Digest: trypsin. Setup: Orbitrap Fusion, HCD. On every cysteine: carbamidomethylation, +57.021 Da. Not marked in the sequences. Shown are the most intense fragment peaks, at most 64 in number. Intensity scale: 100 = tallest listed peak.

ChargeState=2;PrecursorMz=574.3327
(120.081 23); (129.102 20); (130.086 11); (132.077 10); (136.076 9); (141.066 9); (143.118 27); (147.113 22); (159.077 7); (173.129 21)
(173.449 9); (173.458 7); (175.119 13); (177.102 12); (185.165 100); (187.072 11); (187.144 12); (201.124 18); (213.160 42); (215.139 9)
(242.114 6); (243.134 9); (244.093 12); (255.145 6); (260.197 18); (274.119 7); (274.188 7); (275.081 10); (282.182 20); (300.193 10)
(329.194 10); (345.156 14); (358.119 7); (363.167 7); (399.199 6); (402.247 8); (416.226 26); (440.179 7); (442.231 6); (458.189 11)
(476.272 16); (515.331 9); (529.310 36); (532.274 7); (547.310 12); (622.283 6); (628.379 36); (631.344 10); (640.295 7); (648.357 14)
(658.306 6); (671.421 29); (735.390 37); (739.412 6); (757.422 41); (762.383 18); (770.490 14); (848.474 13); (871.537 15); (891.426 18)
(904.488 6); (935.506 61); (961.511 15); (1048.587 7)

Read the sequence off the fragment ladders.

The neutral mass is 1146.651 Da for the 2+ precursor at m/z 574.3327.

The y series is read from the C-terminus and starts from water plus a proton (19.018):
y1 147.113: +128.095 = K
y2 260.197: +113.084 = L/I
y4 476.272: +216.075 = perhaps D + T, or E + S (order unknown)
y5 547.310: +71.038 = A
y6 648.357: +101.047 = T
y7 735.390: +87.033 = S
y8 848.474: +113.084 = L/I
y9 935.506: +87.032 = S
y10 1048.587: +113.081 = L/I
Taking the last y ion from MH+ leaves 99.07 = V

b series, reading in from the N-terminus, initial value a proton (1.007):
b2 213.160: +212.153 = perhaps L/I + V (order unknown)
b3 300.193: +87.033 = S

Reading, N- to C-terminus: VLSLSTA<gap 216.075>LK (unresolved stretches are given as masses). Any L could be I.

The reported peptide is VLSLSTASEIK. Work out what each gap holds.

216.075 = SE (calculated 216.075)
Its calculated mass is 1146.650 Da, and the precursor gives 1146.651.

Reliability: 99%
Identified fragments: {"a2": 185.165, "y9": 935.506, "b2": 213.160, "y7": 735.390, "y8-NH3++": 416.226, "y1": 147.113, "b3-H2O": 282.182, "y1-H2O": 129.102, "y2": 260.197, "y4": 476.272, "y6": 648.357, "y8": 848.474, "y5": 547.310, "y1-NH3": 130.086, "b3": 300.193, "y10": 1048.587}
Another precursor seems to contribute: ADGFEVISGPR, charge 2, m/z 574.29; its peaks: y1 175.119, b2 187.072, b3 244.093, y3 329.194, y5 529.310, y6 628.379, y7 757.422, y8 904.488, y9 961.511